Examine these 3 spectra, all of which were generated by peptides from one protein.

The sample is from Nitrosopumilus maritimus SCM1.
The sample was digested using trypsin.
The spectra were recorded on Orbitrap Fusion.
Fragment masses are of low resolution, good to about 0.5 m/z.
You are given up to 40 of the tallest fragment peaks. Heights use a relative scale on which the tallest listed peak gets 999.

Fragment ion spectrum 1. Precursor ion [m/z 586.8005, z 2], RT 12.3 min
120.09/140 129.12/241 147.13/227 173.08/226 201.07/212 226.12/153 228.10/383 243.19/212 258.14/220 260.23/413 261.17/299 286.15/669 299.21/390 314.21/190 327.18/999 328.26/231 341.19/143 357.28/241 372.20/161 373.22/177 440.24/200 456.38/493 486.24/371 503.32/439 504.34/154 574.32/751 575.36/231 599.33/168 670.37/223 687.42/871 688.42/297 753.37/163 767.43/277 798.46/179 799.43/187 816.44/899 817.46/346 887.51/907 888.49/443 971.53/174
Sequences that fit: {"GDIAELANQNK": "99%"}
Marked peaks:
120.09/140 [?] 129.12/241 [y1-H2O] 147.13/227 [y1] 173.08/226 [b2] 201.07/212 [?] 226.12/153 [?] 228.10/383 [?] 243.19/212 [y2-H2O] 258.14/220 [a3] 260.23/413 [?] 261.17/299 [y2] 286.15/669 [b3] 299.21/390 [?] 314.21/190 [?] 327.18/999 [?] 328.26/231 [?] 341.19/143 [?] 357.28/241 [b4] 372.20/161 [y3-NH3] 373.22/177 [?] 440.24/200 [?] 456.38/493 [?] 486.24/371 [b5] 503.32/439 [y4] 504.34/154 [y4 isotope] 574.32/751 [y5] 575.36/231 [y5 isotope] 599.33/168 [b6] 670.37/223 [b7] 687.42/871 [y6] 688.42/297 [y6 isotope] 753.37/163 [?] 767.43/277 [b8-NH3] 798.46/179 [y7-H2O] 799.43/187 [y7-NH3] 816.44/899 [y7] 817.46/346 [y7 isotope] 887.51/907 [y8] 888.49/443 [y8 isotope] 971.53/174 [?]

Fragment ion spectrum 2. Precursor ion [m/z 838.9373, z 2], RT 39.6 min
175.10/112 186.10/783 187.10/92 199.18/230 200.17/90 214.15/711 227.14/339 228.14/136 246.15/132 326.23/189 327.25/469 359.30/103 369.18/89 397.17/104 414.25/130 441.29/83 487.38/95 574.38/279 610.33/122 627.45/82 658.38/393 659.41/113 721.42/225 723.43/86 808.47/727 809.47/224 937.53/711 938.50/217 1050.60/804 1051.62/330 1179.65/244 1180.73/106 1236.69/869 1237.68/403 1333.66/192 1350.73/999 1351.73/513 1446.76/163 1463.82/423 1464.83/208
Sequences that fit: {"NVLNGELESFSQIAR": "99%"}
Marked peaks:
175.10/112 [y1] 186.10/783 [a2] 187.10/92 [?] 199.18/230 [?] 200.17/90 [?] 214.15/711 [b2] 227.14/339 [?] 228.14/136 [?] 246.15/132 [y2] 326.23/189 [?] 327.25/469 [b3] 359.30/103 [y3] 369.18/89 [?] 397.17/104 [?] 414.25/130 [?] 441.29/83 [b4] 487.38/95 [y4] 574.38/279 [y5] 610.33/122 [b6-NH3] 627.45/82 [b6] 658.38/393 [?] 659.41/113 [?] 721.42/225 [y6] 723.43/86 [b7-NH3] 808.47/727 [y7] 809.47/224 [y7 isotope] 937.53/711 [y8] 938.50/217 [?] 1050.60/804 [y9] 1051.62/330 [y9 isotope] 1179.65/244 [y10] 1180.73/106 [y10 isotope] 1236.69/869 [y11] 1237.68/403 [y11 isotope] 1333.66/192 [y12-NH3] 1350.73/999 [y12] 1351.73/513 [y12 isotope] 1446.76/163 [y13-NH3] 1463.82/423 [y13] 1464.83/208 [y13 isotope]

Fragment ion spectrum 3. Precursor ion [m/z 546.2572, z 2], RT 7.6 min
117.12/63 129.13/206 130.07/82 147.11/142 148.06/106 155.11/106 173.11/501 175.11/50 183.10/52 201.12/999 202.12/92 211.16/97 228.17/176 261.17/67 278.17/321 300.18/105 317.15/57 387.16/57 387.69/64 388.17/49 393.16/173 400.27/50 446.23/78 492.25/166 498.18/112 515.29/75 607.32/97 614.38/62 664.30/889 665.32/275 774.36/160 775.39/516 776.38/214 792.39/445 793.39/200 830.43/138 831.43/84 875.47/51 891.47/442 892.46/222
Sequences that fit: {"AEVQGDVDMK": "99%"}
Marked peaks:
117.12/63 [?] 129.13/206 [y1-H2O] 130.07/82 [?] 147.11/142 [y1] 148.06/106 [?] 155.11/106 [?] 173.11/501 [a2] 175.11/50 [?] 183.10/52 [b2-H2O] 201.12/999 [b2] 202.12/92 [?] 211.16/97 [?] 228.17/176 [?] 261.17/67 [y2-NH3] 278.17/321 [y2] 300.18/105 [b3] 317.15/57 [?] 387.16/57 [?] 387.69/64 [y7-H2O²⁺] 388.17/49 [?] 393.16/173 [y3] 400.27/50 [a4] 446.23/78 [y8²⁺] 492.25/166 [y4] 498.18/112 [?] 515.29/75 [?] 607.32/97 [y5] 614.38/62 [?] 664.30/889 [y6] 665.32/275 [y6 isotope] 774.36/160 [y7-H2O] 775.39/516 [y7-NH3] 776.38/214 [y7-NH3 isotope] 792.39/445 [y7] 793.39/200 [y7 isotope] 830.43/138 [?] 831.43/84 [?] 875.47/51 [?] 891.47/442 [y8] 892.46/222 [y8 isotope]

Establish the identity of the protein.
Aconitate hydratase (Nmar_1482, A9A4S4).

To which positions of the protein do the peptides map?
AEVQGDVDMK (101-110), GDIAELANQNK (282-292), NVLNGELESFSQIAR (610-624).

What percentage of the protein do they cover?
Coverage 5% (36/754 residues).